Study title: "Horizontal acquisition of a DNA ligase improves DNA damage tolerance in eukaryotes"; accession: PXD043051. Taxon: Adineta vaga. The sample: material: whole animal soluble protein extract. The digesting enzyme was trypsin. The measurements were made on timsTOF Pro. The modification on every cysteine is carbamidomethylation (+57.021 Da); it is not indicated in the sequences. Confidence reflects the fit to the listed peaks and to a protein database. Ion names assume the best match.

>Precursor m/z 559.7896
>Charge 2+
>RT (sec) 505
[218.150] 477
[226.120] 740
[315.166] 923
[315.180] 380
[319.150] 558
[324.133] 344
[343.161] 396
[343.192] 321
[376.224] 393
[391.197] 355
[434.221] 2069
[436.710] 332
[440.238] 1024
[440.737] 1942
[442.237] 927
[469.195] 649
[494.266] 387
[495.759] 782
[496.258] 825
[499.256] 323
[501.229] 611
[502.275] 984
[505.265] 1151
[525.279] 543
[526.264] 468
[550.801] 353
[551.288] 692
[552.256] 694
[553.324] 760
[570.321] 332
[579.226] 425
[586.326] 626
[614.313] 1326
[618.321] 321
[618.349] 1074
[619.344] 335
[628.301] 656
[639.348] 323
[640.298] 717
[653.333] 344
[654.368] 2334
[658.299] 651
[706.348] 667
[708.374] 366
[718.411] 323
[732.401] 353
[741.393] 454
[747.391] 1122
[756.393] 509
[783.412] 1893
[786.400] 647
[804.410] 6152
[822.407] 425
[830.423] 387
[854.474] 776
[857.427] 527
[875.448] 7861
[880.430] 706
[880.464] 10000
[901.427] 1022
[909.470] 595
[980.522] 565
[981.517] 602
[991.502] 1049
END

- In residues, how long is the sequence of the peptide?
  11 residues.

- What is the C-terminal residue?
  Lysine [K].

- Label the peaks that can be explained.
  - 218.150: y2
- 434.221: y4
- 505.265: y5
- 618.349: y6
- 875.448: y8
- 501.229: b5
- 614.313: b6
- 786.400: b8
- 901.427: b9
- 315.166: y3-H2O
- 857.427: y8-H2O
- 226.120: b3-H2O

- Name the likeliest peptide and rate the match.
  ATAEQLATDAK
Confidence: almost certain

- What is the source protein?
  Uncharacterized protein (EDS130_LOCUS11929, A0A814CLT8, Adineta ricciae), residues 329 to 339.

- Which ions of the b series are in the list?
  b5, b6, b8 and b9.

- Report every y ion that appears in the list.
  y2, y4, y5, y6 and y8.

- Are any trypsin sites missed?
  The peptide contains none.